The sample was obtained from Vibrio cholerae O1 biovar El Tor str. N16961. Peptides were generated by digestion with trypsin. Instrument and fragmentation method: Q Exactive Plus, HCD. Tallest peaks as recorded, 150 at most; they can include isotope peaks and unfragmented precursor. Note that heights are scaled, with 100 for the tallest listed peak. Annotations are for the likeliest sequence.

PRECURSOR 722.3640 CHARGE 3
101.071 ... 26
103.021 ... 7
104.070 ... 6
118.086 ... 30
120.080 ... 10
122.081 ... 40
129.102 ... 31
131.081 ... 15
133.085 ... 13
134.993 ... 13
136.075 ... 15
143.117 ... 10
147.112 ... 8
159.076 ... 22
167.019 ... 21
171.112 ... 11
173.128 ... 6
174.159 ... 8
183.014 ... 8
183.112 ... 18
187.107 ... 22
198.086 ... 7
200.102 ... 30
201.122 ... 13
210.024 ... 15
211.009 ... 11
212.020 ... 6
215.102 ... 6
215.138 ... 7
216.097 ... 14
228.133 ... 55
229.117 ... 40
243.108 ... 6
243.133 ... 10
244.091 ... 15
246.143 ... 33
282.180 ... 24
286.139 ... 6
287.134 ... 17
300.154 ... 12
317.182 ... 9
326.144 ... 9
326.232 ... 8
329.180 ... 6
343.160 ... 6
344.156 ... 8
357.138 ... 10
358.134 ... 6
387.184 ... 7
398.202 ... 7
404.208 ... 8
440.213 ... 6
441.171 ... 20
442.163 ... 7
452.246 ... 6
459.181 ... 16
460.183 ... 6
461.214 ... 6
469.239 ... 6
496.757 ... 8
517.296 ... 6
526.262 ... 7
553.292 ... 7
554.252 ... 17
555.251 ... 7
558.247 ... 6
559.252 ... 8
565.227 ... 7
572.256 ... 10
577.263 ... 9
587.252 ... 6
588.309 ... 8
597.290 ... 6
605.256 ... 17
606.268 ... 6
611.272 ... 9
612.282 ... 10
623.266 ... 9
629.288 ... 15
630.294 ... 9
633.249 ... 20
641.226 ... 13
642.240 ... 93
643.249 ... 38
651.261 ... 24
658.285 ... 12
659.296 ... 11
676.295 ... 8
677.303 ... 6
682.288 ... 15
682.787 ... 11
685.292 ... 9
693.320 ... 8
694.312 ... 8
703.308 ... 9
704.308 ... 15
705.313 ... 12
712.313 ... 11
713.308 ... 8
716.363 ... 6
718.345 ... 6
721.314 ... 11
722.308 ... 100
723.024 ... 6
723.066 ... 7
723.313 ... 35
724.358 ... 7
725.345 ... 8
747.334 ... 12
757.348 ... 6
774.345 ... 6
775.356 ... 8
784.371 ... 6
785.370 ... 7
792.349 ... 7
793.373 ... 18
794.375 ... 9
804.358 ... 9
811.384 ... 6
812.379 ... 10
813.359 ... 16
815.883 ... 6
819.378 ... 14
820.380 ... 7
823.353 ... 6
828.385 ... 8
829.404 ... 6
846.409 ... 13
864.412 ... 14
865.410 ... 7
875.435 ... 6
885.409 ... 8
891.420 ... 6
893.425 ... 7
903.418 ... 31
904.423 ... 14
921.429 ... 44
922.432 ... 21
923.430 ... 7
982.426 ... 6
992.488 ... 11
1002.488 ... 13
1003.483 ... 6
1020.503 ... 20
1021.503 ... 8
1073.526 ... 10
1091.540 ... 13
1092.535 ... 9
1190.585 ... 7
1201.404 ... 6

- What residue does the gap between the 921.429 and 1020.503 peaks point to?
  A difference of 99.074 is observed; it matches valine (V), residue mass 99.068.

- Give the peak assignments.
    118.086 y_1
  246.143 y_2
  317.182 y_3
  404.208 y_4
  517.296 y_5
  187.107 b_2
  793.373 b_8
  864.412 b_9
  921.429 b_10
  1020.503 b_11
  1091.540 b_12
  228.133 y_2-H2O
  229.117 y_2-NH3
  300.154 y_3-NH3
  387.184 y_4-NH3
  282.180 b_3-H2O
  718.345 b_7-H2O
  775.356 b_8-H2O
  846.409 b_9-H2O
  903.418 b_10-H2O
  1002.488 b_11-H2O
  1073.526 b_12-H2O
  716.363 prec-H2O^3
  286.139 AVD internal
  287.134 SAQ internal
  326.144 QNT-H2O internal
  329.180 NTL internal
  343.160 VDQ internal
  344.156 QNT internal
  358.134 DQN internal
  459.181 DQNT internal
  101.071 Q immonium
  460.183 DQNT internal isotope
  794.375 b_8 isotope
  865.410 b_9 isotope
  904.423 b_10-H2O isotope
  922.432 b_10 isotope
  923.430 b_10 2nd isotope
  1003.483 b_11-H2O isotope
  1021.503 b_11 isotope
  1092.535 b_12 isotope

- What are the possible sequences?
  VSISTTM(+15.99)GAGVAVDQNTLSAQV (very strong)

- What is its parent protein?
  Large ribosomal subunit protein uL1 (rplA, Q9KV33), residues 212 to 233.